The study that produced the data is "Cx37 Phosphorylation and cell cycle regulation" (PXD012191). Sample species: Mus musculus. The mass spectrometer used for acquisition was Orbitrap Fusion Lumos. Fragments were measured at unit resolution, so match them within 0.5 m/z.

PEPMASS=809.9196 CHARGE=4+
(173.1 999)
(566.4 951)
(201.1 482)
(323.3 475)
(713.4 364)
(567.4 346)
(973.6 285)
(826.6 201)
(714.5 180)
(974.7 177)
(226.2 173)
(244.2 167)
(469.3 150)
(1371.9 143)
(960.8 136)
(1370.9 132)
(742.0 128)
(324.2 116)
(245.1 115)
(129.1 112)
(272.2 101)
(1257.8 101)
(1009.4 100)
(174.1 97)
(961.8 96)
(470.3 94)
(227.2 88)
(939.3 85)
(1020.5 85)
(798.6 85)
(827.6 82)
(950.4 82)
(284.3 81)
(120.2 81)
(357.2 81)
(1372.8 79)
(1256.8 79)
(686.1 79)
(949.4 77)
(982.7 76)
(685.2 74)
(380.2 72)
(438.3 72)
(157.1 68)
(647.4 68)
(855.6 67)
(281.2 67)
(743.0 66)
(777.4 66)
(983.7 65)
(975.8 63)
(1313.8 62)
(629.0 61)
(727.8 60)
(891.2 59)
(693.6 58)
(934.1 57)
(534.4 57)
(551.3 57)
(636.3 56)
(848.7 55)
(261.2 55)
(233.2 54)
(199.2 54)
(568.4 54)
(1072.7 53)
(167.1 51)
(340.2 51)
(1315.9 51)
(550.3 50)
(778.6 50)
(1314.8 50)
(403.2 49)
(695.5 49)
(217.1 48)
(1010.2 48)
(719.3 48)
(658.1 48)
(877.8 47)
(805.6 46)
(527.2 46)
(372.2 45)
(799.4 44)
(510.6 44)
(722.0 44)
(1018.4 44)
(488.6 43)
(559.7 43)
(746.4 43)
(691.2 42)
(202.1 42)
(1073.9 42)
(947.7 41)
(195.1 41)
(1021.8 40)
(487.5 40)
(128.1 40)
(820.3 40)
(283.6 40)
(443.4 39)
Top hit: unidentified